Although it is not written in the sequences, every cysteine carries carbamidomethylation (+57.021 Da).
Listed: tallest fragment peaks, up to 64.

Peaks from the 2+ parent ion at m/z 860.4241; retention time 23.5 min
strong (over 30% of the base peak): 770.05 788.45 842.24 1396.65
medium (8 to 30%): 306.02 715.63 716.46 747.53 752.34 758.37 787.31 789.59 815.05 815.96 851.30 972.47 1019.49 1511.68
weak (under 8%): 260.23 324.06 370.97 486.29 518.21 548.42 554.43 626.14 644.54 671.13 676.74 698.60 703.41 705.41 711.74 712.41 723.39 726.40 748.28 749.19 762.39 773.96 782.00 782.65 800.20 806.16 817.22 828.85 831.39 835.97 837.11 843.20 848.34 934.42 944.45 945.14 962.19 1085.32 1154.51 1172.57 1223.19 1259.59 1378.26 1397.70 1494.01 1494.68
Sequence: HADHSSLTLGSGSSTTR[Label:13C(6)] (confident, 99%)
Molecular formula: C62[13C]6H112N24O28; Calculated mass: 1718.8279 Da; Share of listed intensity explained: 31%; Bond coverage: 7 of 16; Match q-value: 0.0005; Species: Mus musculus; Residues whose order the peaks leave open: H1-A2, S6-L7, T8-L9, S11-R17
Peak labels:
- b3-H2O, 306.02
- b3, 324.06
- y15-H2O++, 747.53
- b7, 748.28
- b7 isotope, 749.19
- y8, 758.37
- b8-H2O, 831.39
- p-H2O++, 851.30
- a9, 934.42
- b9-H2O, 944.45
- y10, 972.47
- b10, 1019.49
- y12-H2O, 1154.51
- y12, 1172.57
- y13, 1259.59
- y14, 1396.65
- y14 isotope, 1397.70
- y15-NH3, 1494.68
- y15, 1511.68

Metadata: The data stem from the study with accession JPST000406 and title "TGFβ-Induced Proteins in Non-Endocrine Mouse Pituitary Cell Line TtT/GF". Organism(s): Mus musculus. Conditions of this sample: strain: TtT/GF; material: cultured cells; silac mix: vehicle (light) and SB431542 TGFβ receptor I inhibitor (heavy); fraction: fraction 15. Proteins were digested with trypsin. The data come from LTQ Orbitrap. MS2 resolution: low (0.5 m/z tolerance).